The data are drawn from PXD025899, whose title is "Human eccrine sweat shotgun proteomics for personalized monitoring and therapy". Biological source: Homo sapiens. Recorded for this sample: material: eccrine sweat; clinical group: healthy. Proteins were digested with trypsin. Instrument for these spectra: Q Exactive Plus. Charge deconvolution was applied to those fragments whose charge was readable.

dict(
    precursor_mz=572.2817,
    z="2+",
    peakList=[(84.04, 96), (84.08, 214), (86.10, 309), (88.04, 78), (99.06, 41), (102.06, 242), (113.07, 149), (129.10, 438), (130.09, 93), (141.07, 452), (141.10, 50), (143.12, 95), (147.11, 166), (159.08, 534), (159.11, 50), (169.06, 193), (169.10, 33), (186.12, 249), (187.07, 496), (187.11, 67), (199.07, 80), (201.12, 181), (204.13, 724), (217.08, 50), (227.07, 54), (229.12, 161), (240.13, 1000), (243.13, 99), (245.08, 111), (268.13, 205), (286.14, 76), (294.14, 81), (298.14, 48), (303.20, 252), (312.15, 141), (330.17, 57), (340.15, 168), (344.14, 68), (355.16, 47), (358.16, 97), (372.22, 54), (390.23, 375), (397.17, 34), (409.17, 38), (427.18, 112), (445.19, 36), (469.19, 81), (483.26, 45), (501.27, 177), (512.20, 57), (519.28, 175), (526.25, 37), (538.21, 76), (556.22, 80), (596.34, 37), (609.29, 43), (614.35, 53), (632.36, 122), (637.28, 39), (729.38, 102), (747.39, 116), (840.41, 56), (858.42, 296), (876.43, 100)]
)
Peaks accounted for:
84.04 imm(E-H2O)
84.08 imm(K-NH3)
86.10 imm(L/I)
88.04 a1
102.06 imm(E)
129.10 y1-H2O
130.09 y1-NH3
147.11 y1
159.08 a2
169.06 b2-H2O
186.12 y2-H2O
187.07 b2
187.11 y2-NH3
199.07 E[-18.0106]D-CO internal
201.12 DL-CO internal
204.13 y2
217.08 ES internal
227.07 E[-18.0106]D internal
229.12 DL internal
243.13 LE internal
268.13 b3-H2O
286.14 b3
303.20 y3
312.15 LES-H2O internal
330.17 LES internal
340.15 E[-18.0106]DL internal
358.16 DLE internal
372.22 y4-H2O
390.23 y4
397.17 b4
445.19 DLES internal
469.19 E[-18.0106]DLE internal
501.27 y5-H2O
512.20 b5
519.28 y5
614.35 y6-H2O
632.36 y6
729.38 y7-H2O
747.39 y7
840.41 y8-H2O
858.42 y8
Possible peptides:
1. DAVE[-18.0106]DLESVGK, 70%
2. DAVED[-18.0106]LESVGK, 10%
The peaks do not settle the modification site.
Protein match: Dermcidin (DCD, P81605)
Observed mass: 1142.549 Da